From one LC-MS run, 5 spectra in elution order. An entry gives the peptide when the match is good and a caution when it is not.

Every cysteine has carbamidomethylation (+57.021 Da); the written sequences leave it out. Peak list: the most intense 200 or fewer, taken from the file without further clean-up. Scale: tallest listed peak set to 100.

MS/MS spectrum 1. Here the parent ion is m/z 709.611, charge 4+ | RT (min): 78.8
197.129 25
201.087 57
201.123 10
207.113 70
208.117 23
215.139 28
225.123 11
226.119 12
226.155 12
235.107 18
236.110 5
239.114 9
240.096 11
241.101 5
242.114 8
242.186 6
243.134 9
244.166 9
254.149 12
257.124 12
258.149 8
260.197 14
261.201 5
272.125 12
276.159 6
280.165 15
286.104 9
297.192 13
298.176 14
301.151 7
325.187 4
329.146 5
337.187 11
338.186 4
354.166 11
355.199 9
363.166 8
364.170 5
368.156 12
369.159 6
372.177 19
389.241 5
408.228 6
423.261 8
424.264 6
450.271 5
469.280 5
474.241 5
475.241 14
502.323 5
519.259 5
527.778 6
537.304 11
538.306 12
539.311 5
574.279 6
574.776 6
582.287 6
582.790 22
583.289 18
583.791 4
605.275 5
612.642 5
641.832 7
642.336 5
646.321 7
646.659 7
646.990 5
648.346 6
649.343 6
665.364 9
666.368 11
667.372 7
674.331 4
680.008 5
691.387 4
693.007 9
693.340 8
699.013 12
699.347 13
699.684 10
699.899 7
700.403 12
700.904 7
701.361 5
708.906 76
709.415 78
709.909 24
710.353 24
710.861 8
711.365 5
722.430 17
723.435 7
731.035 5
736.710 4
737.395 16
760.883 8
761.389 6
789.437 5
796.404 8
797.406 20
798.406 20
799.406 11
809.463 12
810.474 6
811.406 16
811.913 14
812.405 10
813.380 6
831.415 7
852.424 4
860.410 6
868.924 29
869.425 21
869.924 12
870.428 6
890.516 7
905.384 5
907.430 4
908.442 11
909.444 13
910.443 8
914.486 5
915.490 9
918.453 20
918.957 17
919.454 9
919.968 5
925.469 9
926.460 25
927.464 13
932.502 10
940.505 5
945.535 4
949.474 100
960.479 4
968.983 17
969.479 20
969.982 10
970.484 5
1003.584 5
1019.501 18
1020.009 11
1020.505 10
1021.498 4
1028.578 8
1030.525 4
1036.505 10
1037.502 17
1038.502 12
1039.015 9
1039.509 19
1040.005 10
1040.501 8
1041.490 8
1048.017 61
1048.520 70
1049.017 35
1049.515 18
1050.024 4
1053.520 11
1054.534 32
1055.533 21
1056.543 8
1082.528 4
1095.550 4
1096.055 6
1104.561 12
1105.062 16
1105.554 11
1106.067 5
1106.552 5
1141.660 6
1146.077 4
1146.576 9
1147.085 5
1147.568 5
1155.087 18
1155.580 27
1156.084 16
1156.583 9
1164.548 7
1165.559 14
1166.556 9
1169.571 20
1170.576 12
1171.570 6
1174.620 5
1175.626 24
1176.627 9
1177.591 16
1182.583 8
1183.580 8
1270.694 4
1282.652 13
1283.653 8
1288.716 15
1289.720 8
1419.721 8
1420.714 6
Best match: AEAGPVTLGTTVDTTHLDNMSPRPQPK via the M+2 peak
Reliability: very high
Share of listed intensity explained: 43%
Order not shown by the fragments: A1-E2, P5-V6, P22-R23, P24-Q25, P26-K27
Ion assignments: 201.09 is b2; 226.12 is int. AGP; 226.16 is y2-H2O; 244.17 is y2; 254.15 is int. GPV; 272.13 is b3; 280.17 is int. PVT-H2O; 298.18 is int. PVT; 301.15 is a4; 325.19 is int. AGPV; 329.15 is b4; 355.20 is y3-NH3; 469.28 is y4; 519.26 is y9-NH3++; 527.78 is y9++; 612.64 is y16+++; 641.83 is y11++; 642.34 is y11++ 13C; 646.32 is y17+++; 646.66 is y17+++ 13C; 646.99 is y17+++ 13C2; 680.01 is y18+++; 699.01 is y19+++; 699.35 is y19+++ 13C; 699.68 is y19+++ 13C2; 701.36 is y12-H2O++; 722.43 is y6; 723.44 is y6 13C; 736.71 is y20+++; 760.88 is y13++; 761.39 is y13++ 13C; 809.46 is y7; 811.41 is y14++; 811.91 is y14++ 13C; 860.41 is y15-NH3++; 868.92 is y15++; 869.43 is y15++ 13C; 869.92 is y15++ 13C2; 870.43 is y15++ 13C3; 909.44 is y16-H2O++; 918.45 is y16++; 918.96 is y16++ 13C; 919.45 is y16++ 13C2; 940.51 is y8; 960.48 is y17-NH3++; 968.98 is y17++; 969.48 is y17++ 13C; 969.98 is y17++ 13C2; 970.48 is y17++ 13C3; 1019.50 is y18++; 1020.01 is y18++ 13C; 1020.51 is y18++ 13C2; 1039.51 is y19-NH3++; 1040.01 is y19-NH3++ 13C; 1040.50 is y19-NH3++ 13C2; 1048.02 is y19++; 1048.52 is y19++ 13C; 1049.02 is y19++ 13C2; 1049.52 is y19++ 13C3; 1054.53 is y9; 1055.53 is y9 13C; 1056.54 is y9 13C2; 1095.55 is y20-H2O++; 1096.06 is y20-H2O++ 13C; 1104.56 is y20++; 1105.06 is y20++ 13C; 1146.08 is y21-H2O++; 1146.58 is y21-NH3++; 1147.09 is y21-NH3++ 13C; 1155.09 is y21++; 1155.58 is y21++ 13C; 1156.08 is y21++ 13C2; 1156.58 is y21++ 13C3; 1169.57 is y10; 1170.58 is y10 13C; 1171.57 is y10 13C2; 1282.65 is y11; 1283.65 is y11 13C; 1419.72 is y12; 1420.71 is y12 13C

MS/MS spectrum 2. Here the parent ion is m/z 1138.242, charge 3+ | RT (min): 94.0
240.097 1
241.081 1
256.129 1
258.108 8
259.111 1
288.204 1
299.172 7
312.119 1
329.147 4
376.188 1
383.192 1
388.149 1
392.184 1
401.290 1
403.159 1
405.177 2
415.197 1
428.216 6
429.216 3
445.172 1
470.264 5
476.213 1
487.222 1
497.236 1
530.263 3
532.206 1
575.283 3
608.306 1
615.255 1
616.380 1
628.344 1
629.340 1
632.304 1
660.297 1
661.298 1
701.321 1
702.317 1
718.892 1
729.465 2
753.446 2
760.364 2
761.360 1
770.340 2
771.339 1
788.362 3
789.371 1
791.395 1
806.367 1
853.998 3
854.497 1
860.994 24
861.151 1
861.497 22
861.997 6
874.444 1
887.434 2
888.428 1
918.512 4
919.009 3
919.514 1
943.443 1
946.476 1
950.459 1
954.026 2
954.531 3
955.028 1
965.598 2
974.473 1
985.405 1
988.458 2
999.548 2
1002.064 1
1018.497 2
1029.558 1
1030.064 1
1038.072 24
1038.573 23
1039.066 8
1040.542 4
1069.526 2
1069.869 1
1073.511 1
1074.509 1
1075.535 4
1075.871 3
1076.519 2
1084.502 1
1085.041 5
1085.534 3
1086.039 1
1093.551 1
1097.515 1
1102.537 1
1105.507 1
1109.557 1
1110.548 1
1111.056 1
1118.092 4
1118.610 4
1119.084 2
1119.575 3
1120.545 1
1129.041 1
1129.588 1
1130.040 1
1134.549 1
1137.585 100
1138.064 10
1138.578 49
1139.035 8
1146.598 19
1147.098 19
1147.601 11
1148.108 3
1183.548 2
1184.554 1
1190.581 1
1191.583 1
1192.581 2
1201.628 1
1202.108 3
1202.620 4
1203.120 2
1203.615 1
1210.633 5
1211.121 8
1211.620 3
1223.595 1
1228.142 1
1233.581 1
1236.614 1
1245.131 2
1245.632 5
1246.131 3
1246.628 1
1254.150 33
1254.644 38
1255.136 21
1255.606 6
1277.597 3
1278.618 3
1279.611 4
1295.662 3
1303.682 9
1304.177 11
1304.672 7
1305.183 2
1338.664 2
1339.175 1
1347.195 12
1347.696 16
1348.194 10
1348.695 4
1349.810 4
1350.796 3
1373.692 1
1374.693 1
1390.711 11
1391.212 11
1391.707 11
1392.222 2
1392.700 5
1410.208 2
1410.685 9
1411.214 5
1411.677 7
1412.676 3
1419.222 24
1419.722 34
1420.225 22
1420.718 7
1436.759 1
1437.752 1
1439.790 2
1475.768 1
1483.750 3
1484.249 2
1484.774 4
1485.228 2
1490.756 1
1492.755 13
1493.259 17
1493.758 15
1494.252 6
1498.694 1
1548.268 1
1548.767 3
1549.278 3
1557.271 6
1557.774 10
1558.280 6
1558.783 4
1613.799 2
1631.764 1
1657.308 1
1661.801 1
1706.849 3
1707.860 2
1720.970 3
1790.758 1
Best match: VAQEFGSSVSQGCPAADSQRPSTVHVLSQLLR via the M+1 peak
Reliability: very high
Share of listed intensity explained: 64%
Order not shown by the fragments: V1-Q3, P14-A15, S18-Q19, P21-V24, H25-V26, S28-Q29, L31-R32
Ion assignments: 240.10 is int. QE-H2O; 258.11 is int. QE; 259.11 is int. QE 13C; 288.20 is y2; 299.17 is b3; 329.15 is int. AQE; 401.29 is y3; 405.18 is int. QEF; 428.22 is b4; 429.22 is b4 13C; 476.21 is int. AQEF; 575.28 is b5; 616.38 is y5; 632.30 is b6; 701.32 is b7-H2O; 729.47 is y6; 753.45 is y13++; 788.36 is b8-H2O; 789.37 is b8-H2O 13C; 806.37 is b8; 860.99 is y15++; 861.50 is y15++ 13C; 862.00 is y15++ 13C2; 887.43 is b9-H2O; 918.51 is y16++; 919.01 is y16++ 13C; 919.51 is y16++ 13C2; 954.03 is y17++; 954.53 is y17++ 13C; 955.03 is y17++ 13C2; 965.60 is y8; 974.47 is b10-H2O; 1029.56 is y19-NH3++; 1030.06 is y19-NH3++ 13C; 1038.07 is y19++; 1038.57 is y19++ 13C; 1102.54 is b11-H2O; 1109.56 is y20-NH3++; 1118.09 is y20++; 1120.55 is b11; 1146.60 is y21++; 1147.10 is y21++ 13C; 1147.60 is y21++ 13C2; 1148.11 is y21++ 13C3; 1201.63 is y22-H2O++; 1202.11 is y22-NH3++; 1202.62 is y22-NH3++ 13C; 1203.12 is y22-NH3++ 13C2; 1203.62 is y22-NH3++ 13C3; 1210.63 is y22++; 1245.13 is y23-H2O++; 1245.63 is y23-NH3++; 1246.13 is y23-NH3++ 13C; 1246.63 is y23-NH3++ 13C2; 1254.15 is y23++; 1254.64 is y23++ 13C; 1255.14 is y23++ 13C2; 1303.68 is y24++; 1304.18 is y24++ 13C; 1304.67 is y24++ 13C2; 1305.18 is y24++ 13C3; 1338.66 is y25-NH3++; 1339.18 is y25-NH3++ 13C; 1347.20 is y25++; 1347.70 is y25++ 13C; 1348.19 is y25++ 13C2; 1348.70 is y25++ 13C3; 1349.81 is y12; 1390.71 is y26++; 1391.21 is y26++ 13C; 1391.71 is y26++ 13C2; 1410.21 is y27-H2O++; 1410.69 is y27-NH3++; 1419.22 is y27++; 1419.72 is y27++ 13C; 1420.23 is y27++ 13C2; 1420.72 is y27++ 13C3; 1483.75 is y28-H2O++; 1484.25 is y28-H2O++ 13C; 1492.76 is y28++; 1493.26 is y28++ 13C; 1493.76 is y28++ 13C2; 1494.25 is y28++ 13C3; 1548.27 is y29-H2O++; 1548.77 is y29-NH3++; 1549.28 is y29-NH3++ 13C; 1557.27 is y29++; 1557.77 is y29++ 13C; 1558.28 is y29++ 13C2; 1558.78 is y29++ 13C3; 1720.97 is y15

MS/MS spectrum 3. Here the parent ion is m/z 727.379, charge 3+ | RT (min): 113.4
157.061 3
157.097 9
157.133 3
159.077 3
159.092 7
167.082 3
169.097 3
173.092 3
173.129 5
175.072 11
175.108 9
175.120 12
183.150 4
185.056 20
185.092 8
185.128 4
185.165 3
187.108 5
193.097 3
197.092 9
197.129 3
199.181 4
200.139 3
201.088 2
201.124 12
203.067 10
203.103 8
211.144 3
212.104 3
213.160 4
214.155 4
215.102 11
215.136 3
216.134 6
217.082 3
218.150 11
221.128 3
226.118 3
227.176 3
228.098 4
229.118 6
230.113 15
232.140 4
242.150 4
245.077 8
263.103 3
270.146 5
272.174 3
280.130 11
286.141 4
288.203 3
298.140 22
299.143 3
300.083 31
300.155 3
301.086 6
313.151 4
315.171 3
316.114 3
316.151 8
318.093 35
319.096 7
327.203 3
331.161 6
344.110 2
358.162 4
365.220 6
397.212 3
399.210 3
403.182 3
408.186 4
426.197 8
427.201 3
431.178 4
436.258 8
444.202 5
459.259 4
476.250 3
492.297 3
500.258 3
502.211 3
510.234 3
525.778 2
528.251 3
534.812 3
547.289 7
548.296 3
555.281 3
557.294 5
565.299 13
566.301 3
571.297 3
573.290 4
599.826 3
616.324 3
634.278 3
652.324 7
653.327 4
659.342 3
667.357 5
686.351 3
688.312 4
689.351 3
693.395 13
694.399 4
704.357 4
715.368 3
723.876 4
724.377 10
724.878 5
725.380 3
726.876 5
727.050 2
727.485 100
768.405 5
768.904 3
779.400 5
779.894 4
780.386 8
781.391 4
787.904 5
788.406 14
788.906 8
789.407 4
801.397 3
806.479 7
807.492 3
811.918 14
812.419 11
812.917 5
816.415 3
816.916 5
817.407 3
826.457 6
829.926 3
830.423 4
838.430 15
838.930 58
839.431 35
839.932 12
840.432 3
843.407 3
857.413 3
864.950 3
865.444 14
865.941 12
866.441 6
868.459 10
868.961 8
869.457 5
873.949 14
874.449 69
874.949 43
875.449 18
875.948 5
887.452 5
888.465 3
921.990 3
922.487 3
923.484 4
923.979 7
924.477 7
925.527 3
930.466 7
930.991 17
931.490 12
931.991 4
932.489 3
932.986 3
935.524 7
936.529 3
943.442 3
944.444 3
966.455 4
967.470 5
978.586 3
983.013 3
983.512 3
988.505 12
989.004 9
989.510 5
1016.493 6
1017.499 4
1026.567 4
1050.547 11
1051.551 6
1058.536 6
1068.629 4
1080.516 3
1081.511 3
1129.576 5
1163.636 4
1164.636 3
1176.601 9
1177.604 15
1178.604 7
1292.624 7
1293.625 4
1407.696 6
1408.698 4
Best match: no confident match

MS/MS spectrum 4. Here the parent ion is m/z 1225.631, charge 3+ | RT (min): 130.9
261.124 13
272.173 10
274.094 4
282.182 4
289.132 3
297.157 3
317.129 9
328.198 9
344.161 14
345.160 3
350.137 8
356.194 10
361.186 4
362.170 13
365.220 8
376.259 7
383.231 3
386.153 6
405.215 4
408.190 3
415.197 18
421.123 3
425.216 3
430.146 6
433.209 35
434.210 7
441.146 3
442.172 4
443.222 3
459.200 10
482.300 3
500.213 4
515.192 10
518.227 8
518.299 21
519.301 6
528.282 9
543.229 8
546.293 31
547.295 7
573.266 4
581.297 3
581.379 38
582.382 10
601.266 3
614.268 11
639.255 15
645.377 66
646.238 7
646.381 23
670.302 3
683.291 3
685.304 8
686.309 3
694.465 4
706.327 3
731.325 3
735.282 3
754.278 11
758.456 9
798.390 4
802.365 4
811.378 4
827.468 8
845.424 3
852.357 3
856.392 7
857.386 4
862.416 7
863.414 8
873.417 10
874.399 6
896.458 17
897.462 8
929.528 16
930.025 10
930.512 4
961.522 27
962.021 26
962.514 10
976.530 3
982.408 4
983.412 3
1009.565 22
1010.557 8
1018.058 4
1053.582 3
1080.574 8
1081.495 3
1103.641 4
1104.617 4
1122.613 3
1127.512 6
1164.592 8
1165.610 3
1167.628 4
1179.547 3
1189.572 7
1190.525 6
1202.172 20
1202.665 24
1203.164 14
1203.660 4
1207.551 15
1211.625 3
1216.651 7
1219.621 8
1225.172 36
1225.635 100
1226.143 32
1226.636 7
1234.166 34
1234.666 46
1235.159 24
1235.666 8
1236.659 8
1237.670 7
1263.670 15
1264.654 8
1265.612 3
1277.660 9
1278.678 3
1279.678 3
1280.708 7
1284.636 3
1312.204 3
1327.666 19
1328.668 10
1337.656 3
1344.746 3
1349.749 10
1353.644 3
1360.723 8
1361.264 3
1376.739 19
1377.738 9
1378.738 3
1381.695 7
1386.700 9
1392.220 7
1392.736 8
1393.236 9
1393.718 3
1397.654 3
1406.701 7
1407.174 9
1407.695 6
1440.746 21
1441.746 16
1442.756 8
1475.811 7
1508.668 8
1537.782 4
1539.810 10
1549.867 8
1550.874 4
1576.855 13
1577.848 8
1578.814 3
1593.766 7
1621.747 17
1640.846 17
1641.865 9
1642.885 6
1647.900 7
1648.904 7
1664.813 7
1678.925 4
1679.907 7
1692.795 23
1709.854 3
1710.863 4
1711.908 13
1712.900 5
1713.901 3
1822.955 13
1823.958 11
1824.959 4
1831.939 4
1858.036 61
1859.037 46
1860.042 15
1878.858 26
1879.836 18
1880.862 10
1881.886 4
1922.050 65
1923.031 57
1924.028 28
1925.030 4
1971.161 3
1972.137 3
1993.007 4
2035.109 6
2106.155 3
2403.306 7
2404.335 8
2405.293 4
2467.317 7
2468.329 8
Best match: NAGISFDSVCGVPYTALPLATVICSANHIPM[Oxidation]LIR via the M+1 peak
Reliability: high
Share of listed intensity explained: 52%
Order not shown by the fragments: N1-I4, F6-V9, G11-V12, P13-T15, P18-L19, S25-A26, N27-H28, P30-R34
Ion assignments: 282.18 is int. ALP; 317.13 is int. VCG; 328.20 is a4; 344.16 is int. PYT-H2O; 350.14 is int. SFD; 356.19 is b4; 362.17 is int. PYT; 383.23 is int. TALP; 405.22 is int. GISF; 425.22 is b5-H2O; 433.21 is int. PYTA; 434.21 is int. PYTA 13C; 443.22 is b5; 482.30 is int. PLATV; 546.29 is int. PYTAL; 547.30 is int. PYTAL 13C; 573.27 is b6-NH3; 581.38 is y5-CH4SO; 582.38 is y5-CH4SO 13C; 645.38 is y5; 646.38 is y5 13C; 694.47 is y6-CH4SO; 758.46 is y6; 873.42 is b9-H2O; 874.40 is b9-NH3; 929.53 is y17-CH4SO++; 930.03 is y17-CH4SO++ 13C; 961.52 is y17++; 962.02 is y17++ 13C; 962.51 is y17++ 13C2; 1009.57 is y8; 1018.06 is y18++; 1053.58 is y19++; 1103.64 is y10-CH4SO; 1167.63 is y10; 1179.55 is a12; 1190.53 is b12-NH3; 1202.17 is y22-CH4SO++; 1202.67 is y22-CH4SO++ 13C; 1203.16 is y22-CH4SO++ 13C2; 1203.66 is y22-CH4SO++ 13C3; 1207.55 is b12; 1219.62 is prec-NH3+++; 1234.17 is y22++; 1234.67 is y22++ 13C; 1235.16 is y22++ 13C2; 1235.67 is y22++ 13C3; 1263.67 is y11-CH4SO; 1312.20 is y24++; 1327.67 is y11; 1328.67 is y11 13C; 1376.74 is y12-CH4SO; 1377.74 is y12-CH4SO 13C; 1378.74 is y12-CH4SO 13C2; 1392.22 is y25++; 1440.75 is y12; 1441.75 is y12 13C; 1442.76 is y12 13C2; 1475.81 is y13-CH4SO; 1539.81 is y13; 1576.86 is y14-CH4SO; 1577.85 is y14-CH4SO 13C; 1621.75 is b16-H2O; 1640.85 is y14; 1647.90 is y15-CH4SO; 1648.90 is y15-CH4SO 13C; 1711.91 is y15; 1712.90 is y15 13C; 1713.90 is y15 13C2; 1858.04 is y17-CH4SO; 1859.04 is y17-CH4SO 13C; 1860.04 is y17-CH4SO 13C2; 1922.05 is y17; 2035.11 is y18; 2106.16 is y19; 2467.32 is y22; 2468.33 is y22 13C

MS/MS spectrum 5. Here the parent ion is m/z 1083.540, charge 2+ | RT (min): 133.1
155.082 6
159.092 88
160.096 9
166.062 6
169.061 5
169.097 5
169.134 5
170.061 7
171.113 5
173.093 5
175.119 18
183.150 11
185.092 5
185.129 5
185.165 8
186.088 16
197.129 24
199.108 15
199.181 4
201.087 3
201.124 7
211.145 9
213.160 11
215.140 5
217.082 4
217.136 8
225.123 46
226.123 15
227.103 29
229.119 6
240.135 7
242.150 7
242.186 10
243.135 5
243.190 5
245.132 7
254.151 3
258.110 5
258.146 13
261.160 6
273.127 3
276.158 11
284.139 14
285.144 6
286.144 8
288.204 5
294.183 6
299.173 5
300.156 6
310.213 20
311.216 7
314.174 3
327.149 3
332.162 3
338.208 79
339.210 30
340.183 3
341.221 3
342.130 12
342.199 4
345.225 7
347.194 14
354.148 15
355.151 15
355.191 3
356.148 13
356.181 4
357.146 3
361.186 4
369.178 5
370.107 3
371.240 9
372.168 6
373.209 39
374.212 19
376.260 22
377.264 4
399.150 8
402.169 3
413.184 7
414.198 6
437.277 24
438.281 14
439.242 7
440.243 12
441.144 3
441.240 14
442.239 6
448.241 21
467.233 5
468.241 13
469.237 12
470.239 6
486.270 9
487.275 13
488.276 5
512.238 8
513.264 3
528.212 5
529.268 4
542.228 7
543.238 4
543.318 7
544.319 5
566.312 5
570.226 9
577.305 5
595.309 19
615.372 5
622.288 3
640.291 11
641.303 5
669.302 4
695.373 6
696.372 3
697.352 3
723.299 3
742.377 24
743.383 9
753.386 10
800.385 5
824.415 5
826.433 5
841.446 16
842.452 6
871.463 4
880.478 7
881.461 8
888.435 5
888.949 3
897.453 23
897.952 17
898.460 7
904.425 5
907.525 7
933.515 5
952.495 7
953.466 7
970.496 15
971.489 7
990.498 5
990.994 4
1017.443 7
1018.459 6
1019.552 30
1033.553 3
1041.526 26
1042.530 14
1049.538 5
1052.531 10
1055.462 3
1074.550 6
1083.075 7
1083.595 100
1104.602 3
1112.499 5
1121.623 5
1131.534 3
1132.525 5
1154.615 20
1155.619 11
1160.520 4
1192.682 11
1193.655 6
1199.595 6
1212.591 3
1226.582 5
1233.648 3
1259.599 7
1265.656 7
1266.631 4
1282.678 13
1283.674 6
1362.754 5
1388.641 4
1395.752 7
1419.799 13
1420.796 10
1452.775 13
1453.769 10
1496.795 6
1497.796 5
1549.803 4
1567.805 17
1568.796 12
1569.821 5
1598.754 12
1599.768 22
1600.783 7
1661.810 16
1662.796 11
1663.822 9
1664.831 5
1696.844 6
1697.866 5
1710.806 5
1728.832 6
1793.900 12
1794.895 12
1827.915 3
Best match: ANWPEN[Deamidated]GLQLAEVFFTAEK via the M+1 peak
Reliability: high
Share of listed intensity explained: 30%
Order not shown by the fragments: A1-N2, E18-K19
Ion assignments: 159.09 is immonium W; 160.10 is immonium W 13C; 169.06 is b2-NH3; 186.09 is b2; 258.15 is y2-H2O; 276.16 is y2; 299.17 is int. GLQ; 300.16 is int. AEV; 314.17 is int. LAE; 342.13 is int. PEN[Deamidated]; 347.19 is y3; 372.17 is b3; 399.15 is int. PEN[Deamidated]G; 413.18 is int. WPE; 414.20 is int. N[Deamidated]GLQ; 448.24 is y4; 467.23 is int. FFTA; 512.24 is int. PEN[Deamidated]GL; 528.21 is int. WPEN[Deamidated]; 577.31 is y5-H2O; 595.31 is y5; 640.29 is int. PEN[Deamidated]GLQ; 742.38 is y6; 743.38 is y6 13C; 824.42 is y7-NH3; 841.45 is y7; 842.45 is y7 13C; 897.45 is y16++; 897.95 is y16++ 13C; 898.46 is y16++ 13C2; 953.47 is y8-NH3; 970.50 is y8; 990.50 is y17++; 990.99 is y17++ 13C; 1041.53 is y9; 1042.53 is y9 13C; 1154.62 is y10; 1155.62 is y10 13C; 1282.68 is y11; 1283.67 is y11 13C; 1395.75 is y12; 1452.78 is y13; 1453.77 is y13 13C; 1549.80 is y14-H2O; 1567.81 is y14; 1568.80 is y14 13C; 1696.84 is y15; 1793.90 is y16; 1794.90 is y16 13C

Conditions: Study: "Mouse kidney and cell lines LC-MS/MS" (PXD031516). The sample was obtained from Mus musculus. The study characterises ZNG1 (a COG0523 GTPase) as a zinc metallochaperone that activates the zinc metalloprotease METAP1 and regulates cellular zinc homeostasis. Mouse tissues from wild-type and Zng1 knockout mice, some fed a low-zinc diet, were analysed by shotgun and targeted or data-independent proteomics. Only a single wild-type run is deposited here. Recorded for this sample: genotype: wild type. The digestion used trypsin. Fragmentation was done with HCD.